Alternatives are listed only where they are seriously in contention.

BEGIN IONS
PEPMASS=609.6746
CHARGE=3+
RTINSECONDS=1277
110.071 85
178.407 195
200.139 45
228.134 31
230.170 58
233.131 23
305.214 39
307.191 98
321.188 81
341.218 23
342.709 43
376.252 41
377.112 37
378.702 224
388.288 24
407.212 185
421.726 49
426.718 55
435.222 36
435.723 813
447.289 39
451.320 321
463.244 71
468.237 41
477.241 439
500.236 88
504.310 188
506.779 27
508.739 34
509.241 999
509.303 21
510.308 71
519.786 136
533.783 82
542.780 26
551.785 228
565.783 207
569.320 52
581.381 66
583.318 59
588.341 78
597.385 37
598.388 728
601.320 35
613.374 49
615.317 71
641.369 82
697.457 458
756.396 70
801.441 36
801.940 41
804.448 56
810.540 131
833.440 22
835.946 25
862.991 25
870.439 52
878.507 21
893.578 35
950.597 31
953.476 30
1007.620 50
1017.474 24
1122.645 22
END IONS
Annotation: 509.241 b8(2+), 435.723 b7(2+), 598.388 y2, 697.457 y3, 451.320 y1, 378.702 b5(2+), 565.783 b9(2+), 504.310 b3, 407.212 b6(2+), 810.540 y4, 500.236 b8-H2O(2+), 110.071 immonium H, 641.369 b4, 321.188 b4(2+), 588.341 precursor-CH4SO(3+), 615.317 b10(2+), 756.396 b5, 426.718 b7-H2O(2+), 870.439 b7, 1007.620 y7-CH4SO, 613.374 a4, 376.252 b1, 447.289 b2, 305.214 intact tag, 377.112 DGGM(+15.99) internal, 893.578 y5-CH4SO, 950.597 y6-CH4SO, 953.476 b8-CH4SO, 1017.474 b8, 1122.645 y8-CH4SO
Candidate peptides: {"(+304.21)-AAGHDGGM(+15.99)IVFK(+304.21)": "high"}
Theoretical neutral mass: 1826.0006 Da | Mass error: +0.8 ppm | Explained intensity: 70% | Cleavage: one end was not made by the enzyme

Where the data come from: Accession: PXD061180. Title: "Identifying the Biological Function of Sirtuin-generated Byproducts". Taxon: Homo sapiens. Sample conditions: strain: HCT116; material: cell lysate; extract: soluble fraction after 48-58 °C heat gradient; multiplexed treatments: water control, O-acetyl-ADP-ribose, ADP-ribose, nicotinamide, NAD, AMP (1 mM each). The proteins underwent trypsin digestion. Setup: Orbitrap Fusion Lumos, HCD.